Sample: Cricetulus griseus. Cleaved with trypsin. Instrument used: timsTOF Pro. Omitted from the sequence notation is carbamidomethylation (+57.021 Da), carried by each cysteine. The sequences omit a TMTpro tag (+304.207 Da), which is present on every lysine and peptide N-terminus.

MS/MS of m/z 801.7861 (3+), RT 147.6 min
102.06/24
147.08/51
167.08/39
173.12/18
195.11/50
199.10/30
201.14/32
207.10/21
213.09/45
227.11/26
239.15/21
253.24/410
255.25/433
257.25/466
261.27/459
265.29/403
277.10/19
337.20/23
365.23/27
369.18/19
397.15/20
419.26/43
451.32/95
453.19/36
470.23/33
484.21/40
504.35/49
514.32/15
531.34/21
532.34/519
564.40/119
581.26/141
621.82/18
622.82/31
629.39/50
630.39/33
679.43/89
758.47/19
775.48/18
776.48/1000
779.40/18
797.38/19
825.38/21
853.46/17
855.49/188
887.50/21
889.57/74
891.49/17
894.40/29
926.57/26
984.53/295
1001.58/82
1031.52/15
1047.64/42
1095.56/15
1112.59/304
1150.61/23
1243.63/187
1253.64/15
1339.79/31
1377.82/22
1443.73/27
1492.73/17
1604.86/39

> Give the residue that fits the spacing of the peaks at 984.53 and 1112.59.
That is a gap of 128.06, so it matches glutamine (Q) (residue mass 128.06).

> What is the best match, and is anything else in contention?
NLPPEEQMISALPDIK (99%)

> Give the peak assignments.
- 102.06: immonium E
- 195.11: PP internal
- 213.09: PD internal
- 419.26: b1
- 451.32: y1
- 504.35: a2
- 514.32: b2-H2O
- 532.34: b2
- 564.40: y2
- 581.26: PPEEQ internal
- 629.39: b3
- 679.43: y3
- 758.47: y4-H2O
- 776.48: y4
- 855.49: b5
- 889.57: y5
- 984.53: b6
- 1047.64: y7
- 1095.56: b7-NH3
- 1112.59: b7
- 1243.63: b8
- 1443.73: b10

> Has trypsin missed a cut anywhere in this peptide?
No.

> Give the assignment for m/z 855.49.
mz=855.49; ion=b5; description=the first 5 residues (NLPPE), charge 1+

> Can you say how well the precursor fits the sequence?
The mass error is -0.5 ppm, as the calculated m/z is 801.7865.